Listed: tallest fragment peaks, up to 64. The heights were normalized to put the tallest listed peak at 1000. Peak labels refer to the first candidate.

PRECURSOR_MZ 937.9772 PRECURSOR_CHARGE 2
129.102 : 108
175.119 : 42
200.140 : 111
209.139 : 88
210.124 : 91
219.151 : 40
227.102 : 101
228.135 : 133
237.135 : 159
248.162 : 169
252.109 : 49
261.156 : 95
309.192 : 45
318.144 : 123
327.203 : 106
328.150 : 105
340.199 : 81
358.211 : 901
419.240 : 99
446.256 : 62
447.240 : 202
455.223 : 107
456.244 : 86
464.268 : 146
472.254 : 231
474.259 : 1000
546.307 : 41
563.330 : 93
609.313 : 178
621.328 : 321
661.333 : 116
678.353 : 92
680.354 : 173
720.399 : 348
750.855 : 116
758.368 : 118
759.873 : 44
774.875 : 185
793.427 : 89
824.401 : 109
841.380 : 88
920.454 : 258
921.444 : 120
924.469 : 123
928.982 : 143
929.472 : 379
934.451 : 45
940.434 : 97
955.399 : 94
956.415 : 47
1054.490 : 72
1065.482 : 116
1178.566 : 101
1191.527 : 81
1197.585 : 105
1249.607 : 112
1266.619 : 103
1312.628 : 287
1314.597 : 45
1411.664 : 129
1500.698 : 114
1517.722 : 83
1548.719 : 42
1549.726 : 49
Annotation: 261.156 y3 | 358.211 y4 | 472.254 y5 | 609.313 y6 | 680.354 y7 | 793.427 y8 | 924.469 y9 | 1197.585 y11 | 1312.628 y12 | 1411.664 y13 | 1548.719 y14 | 774.875 y14²⁺ | 824.401 y15²⁺ | 228.135 b2 | 327.203 b3 | 464.268 b4 | 563.330 b5 | 678.353 b6 | 1266.619 b11 | 1517.722 b13 | 129.102 y1-H2O | 340.199 y4-H2O | 455.223 y5-NH3 | 210.124 b2-H2O | 309.192 b3-H2O | 446.256 b4-H2O | 447.240 b4-NH3 | 546.307 b5-NH3 | 661.333 b6-NH3 | 934.451 b8-NH3 | 1065.482 b9-NH3 | 1178.566 b10-NH3 | 1249.607 b11-NH3 | 1500.698 b13-NH3 | 750.855 b13-NH3²⁺ | 200.140 a2 | 928.982 parent-H2O²⁺ | 929.472 parent-NH3²⁺ | 209.139 internal VH-CO | 237.135 internal VH | 252.109 internal HN | 1549.726 y14 iso1
Suggested sequence: QVVHVDC(+57.02)IMLAHNPGGK
Match confidence: 99%
Elemental formula: C80H131N25O23S2 | Precursor error: +5.7 ppm | Explained intensity: 63% | Bonds covered: 12 of 16

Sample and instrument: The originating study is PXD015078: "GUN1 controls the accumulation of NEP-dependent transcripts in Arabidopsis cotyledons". The sample under study is from Arabidopsis thaliana. Sample details: strain: Col-0; genotype: wild type; material: seedlings (cotyledons); treatment: lincomycin; time: 6 days after sowing; extract: soluble protein fraction. Proteolysis was carried out with trypsin. Note that the instrument was Q Exactive.